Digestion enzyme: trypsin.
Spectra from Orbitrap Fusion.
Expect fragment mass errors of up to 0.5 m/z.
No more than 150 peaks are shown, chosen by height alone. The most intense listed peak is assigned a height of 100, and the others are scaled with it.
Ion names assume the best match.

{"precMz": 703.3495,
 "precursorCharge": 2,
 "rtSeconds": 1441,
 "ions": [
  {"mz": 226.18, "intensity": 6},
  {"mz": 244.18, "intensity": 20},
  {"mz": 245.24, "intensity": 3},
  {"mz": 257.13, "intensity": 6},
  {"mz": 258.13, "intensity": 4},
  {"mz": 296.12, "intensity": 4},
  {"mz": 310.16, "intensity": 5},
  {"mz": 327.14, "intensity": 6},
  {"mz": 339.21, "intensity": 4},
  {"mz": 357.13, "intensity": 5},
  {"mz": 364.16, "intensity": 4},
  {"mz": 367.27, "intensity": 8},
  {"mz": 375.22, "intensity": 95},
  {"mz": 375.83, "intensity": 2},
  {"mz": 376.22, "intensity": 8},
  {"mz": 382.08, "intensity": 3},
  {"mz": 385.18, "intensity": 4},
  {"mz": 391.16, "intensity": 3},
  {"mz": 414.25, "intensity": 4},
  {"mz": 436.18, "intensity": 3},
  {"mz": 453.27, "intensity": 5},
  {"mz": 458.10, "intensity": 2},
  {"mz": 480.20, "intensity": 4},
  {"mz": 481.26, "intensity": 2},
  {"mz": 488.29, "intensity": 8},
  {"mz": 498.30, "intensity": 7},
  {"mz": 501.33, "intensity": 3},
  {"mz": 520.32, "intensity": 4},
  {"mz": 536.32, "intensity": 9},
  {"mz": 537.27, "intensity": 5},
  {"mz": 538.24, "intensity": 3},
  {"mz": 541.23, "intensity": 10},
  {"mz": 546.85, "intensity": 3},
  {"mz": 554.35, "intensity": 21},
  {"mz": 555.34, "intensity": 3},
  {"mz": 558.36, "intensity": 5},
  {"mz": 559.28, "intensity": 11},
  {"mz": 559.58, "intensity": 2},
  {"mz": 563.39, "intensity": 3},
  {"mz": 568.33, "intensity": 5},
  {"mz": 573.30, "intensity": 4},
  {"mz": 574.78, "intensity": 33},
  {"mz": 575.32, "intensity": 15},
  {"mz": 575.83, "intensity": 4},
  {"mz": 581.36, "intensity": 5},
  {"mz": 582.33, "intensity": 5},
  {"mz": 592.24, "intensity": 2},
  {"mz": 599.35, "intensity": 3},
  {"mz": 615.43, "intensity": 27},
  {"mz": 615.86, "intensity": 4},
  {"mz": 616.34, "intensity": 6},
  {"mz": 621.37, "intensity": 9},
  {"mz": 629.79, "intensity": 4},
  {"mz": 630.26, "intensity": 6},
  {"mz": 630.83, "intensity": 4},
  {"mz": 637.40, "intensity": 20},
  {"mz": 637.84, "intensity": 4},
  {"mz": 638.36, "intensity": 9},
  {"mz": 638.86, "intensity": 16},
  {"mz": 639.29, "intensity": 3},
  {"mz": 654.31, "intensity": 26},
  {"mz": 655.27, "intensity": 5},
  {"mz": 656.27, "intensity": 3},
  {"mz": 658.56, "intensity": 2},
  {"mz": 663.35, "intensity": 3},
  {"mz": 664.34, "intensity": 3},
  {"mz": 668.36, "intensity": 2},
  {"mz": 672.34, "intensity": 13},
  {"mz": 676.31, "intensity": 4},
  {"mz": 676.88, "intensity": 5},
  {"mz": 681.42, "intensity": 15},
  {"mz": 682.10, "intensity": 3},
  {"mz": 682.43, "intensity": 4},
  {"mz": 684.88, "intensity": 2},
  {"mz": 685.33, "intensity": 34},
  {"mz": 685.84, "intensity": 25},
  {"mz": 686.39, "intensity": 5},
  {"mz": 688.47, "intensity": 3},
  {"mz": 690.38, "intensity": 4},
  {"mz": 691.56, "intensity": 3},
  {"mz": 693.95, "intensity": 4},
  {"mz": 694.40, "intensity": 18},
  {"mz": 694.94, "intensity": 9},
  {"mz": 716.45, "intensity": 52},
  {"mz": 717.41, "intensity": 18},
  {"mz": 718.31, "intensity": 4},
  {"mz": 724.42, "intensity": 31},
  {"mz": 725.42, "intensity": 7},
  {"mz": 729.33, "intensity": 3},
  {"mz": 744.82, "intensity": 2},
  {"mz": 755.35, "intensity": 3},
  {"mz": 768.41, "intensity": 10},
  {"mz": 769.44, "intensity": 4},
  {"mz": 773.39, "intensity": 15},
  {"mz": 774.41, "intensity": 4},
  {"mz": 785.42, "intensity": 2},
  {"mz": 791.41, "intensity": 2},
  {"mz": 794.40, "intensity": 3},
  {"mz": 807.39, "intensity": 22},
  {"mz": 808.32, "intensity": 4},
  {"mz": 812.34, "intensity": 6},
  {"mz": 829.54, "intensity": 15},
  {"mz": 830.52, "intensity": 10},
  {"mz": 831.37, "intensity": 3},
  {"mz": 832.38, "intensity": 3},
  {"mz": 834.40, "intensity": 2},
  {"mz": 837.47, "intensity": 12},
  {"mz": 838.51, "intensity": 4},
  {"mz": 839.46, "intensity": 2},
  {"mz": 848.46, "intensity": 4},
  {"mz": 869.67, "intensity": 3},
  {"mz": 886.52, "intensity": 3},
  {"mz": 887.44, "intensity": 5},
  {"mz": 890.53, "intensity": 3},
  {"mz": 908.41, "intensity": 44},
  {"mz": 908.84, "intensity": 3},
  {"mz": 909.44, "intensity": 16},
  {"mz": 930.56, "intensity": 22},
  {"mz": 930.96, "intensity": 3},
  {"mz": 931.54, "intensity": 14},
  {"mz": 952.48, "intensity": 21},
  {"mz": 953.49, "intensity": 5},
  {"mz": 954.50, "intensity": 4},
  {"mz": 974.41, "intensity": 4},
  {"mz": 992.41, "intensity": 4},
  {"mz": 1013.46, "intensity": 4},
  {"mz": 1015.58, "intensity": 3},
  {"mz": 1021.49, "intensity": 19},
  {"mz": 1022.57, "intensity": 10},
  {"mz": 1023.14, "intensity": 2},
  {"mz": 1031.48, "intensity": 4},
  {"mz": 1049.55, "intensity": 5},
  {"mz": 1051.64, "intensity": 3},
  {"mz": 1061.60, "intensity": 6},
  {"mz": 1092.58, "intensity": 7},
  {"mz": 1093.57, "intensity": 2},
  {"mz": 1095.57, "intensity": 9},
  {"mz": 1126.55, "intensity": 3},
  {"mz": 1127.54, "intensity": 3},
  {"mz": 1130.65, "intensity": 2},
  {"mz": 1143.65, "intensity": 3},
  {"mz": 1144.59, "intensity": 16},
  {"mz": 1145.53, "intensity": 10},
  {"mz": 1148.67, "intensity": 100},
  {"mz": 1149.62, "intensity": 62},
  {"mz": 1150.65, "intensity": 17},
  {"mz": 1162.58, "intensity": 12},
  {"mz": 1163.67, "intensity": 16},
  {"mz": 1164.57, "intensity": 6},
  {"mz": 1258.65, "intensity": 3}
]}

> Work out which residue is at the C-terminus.
K, that is, lysine.

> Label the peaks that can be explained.
226.18: y2-H2O
244.18: y2
327.14: b3-H2O
414.25: y4
501.33: y5
558.36: y6
559.28: b5-H2O
574.78: y12^2+
615.43: y7
638.86: y13^2+
672.34: b6-H2O
690.38: b6
694.40: p-H2O^2+
716.45: y8
717.41: y8 M+1
773.39: b7-H2O
791.41: b7
829.54: y9
830.52: y9 M+1
848.46: b8
887.44: b9-H2O
930.56: y10
992.41: b10
1021.49: a11
1031.48: b11-H2O
1049.55: b11
1061.60: y11
1130.65: y12-H2O
1144.59: b12-H2O
1148.67: y12
1149.62: y12 M+1
1162.58: b12
1258.65: y13-H2O

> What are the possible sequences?
EQSMTITGGSGLPK, probability 99%

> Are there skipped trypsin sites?
The peptide contains none.

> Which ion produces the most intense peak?
You are looking at y12 at m/z 1148.67, which corresponds to the last 12 residues (SMTITGGSGLPK), charge 1+.

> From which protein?
Chaperone protein DnaK (dnaK, B7GT47, Bifidobacterium longum), residues 475 to 488.